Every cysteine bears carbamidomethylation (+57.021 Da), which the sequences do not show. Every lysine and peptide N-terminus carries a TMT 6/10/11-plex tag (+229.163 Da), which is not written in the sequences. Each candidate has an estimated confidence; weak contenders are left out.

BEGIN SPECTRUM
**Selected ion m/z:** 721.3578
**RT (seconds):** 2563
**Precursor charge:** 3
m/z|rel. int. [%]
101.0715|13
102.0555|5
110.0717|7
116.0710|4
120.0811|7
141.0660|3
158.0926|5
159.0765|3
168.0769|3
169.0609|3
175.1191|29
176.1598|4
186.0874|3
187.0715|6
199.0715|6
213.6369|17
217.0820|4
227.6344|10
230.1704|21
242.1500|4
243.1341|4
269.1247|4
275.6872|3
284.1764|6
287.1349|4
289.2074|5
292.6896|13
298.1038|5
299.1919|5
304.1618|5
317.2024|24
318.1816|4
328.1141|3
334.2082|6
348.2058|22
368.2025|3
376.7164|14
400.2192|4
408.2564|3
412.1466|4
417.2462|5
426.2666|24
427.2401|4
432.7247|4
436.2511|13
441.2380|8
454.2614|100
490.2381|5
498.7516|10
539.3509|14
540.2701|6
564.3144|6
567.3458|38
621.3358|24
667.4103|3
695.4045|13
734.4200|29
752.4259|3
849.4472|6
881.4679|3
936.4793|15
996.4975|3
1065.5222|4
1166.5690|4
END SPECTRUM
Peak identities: 454.26 b2, 567.35 b3, 175.12 y1, 734.42 y6, 317.20 b1, 426.27 a2, 621.34 y5, 348.21 b4 2+, 230.17 whole tag, 936.48 y8, 539.35 a3, 376.72 b5 2+, 436.25 b2-H2O, 695.40 b4, 101.07 Imm-Q, 498.75 b7 2+, 227.63 b2 2+, 441.24 b6 2+, 120.08 Imm-F, 110.07 Imm-H, 849.45 y7, 284.18 b3 2+, 540.27 b8-H2O 2+, 199.07 internal DT-H2O, 564.31 y4, 187.07 internal GE, 304.16 y2, 102.06 Imm-E, 289.21 a1, 417.25 y3, 158.09 y1-NH3, 490.24 b7-NH3 2+, 242.15 internal LQ, 318.18 internal LGF, 432.72 b6-NH3 2+, 217.08 internal DT, 1065.52 y9, 400.22 y3-NH3, 1166.57 y10, 243.13 internal LE, 287.13 y2-NH3, 881.47 b6, 752.43 b5, 169.06 internal GE-H2O, 996.50 b7, 186.09 internal QG, 368.20 b5-NH3 2+, 667.41 a4, 159.08 internal GE-CO
Putative peptide: SHLQGEDTESDLGFLER (prob. 99%)
Molecular formula: C89[13C]4H145N24[15N]O34
Monoisotopic mass: 2161.0490 Da

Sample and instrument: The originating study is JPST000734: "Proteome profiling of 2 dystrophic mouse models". Species: Mus musculus. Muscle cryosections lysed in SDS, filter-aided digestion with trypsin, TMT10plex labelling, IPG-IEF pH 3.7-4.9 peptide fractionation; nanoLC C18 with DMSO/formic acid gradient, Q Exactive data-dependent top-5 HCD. Conditions of this sample: strain: C57BL/6 background; material: tibialis anterior muscle; health: mixed: healthy and Duchenne muscular dystrophy models; time: 16 weeks of age; multiplexed genotypes: wild type, mdx, mdx52 (3 mice each); fraction: IEF fraction 30. Enzyme used for proteolysis: trypsin. Instrument and fragmentation method: Q Exactive, HCD.